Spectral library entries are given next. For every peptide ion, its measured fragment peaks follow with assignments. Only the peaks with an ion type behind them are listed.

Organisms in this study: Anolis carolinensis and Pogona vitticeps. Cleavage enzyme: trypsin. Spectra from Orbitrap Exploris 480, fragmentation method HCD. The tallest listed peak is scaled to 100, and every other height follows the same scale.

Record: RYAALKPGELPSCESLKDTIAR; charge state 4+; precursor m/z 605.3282
127.087, 18 <PG-CO internal>
136.077, 7 <immonium Y>
143.082, 7 <AA internal>
155.082, 12 <PG internal>
175.121, 17 <y1>
185.093, 6 <PS internal>
215.140, 5 <TI internal>
284.125, 29 <PGE internal>
352.209, 11 <b6++>
359.238, 6 <y3>
391.214, 4 <b3>
397.209, 19 <PGEL internal>
400.744, 9 <b7++>
452.269, 9 <y8++>
460.291, 19 <y4>
462.248, 13 <b4>
494.265, 5 <PGELP internal>
547.337, 21 <a5>
550.320, 12 <b10++>
558.314, 4 <b5-NH3>
572.628, 43 <b16+++>
575.326, 93 <b5>
600.833, 14 <precursor-H2O++++>
601.073, 7 <precursor-NH3++++>
611.808, 4 <y11++>
642.360, 6 <b12++>
651.334, 5 <y12-H2O++>
660.337, 84 <y12++>
686.385, 9 <b6-NH3>
703.425, 100 <b6>
716.883, 16 <y13++>
758.389, 10 <b14++>
772.398, 5 <y14-H2O++>
781.404, 5 <y14++>
781.904, 8 <y14++ isotope>
792.902, 11 <b15-H2O++>
809.911, 19 <y15++>
816.496, 7 <y7>
849.448, 4 <b16-H2O++>
858.439, 45 <b16++>
903.533, 6 <y8>
922.482, 9 <b17++>
1319.672, 30 <y12>
Estimated confidence: 0.99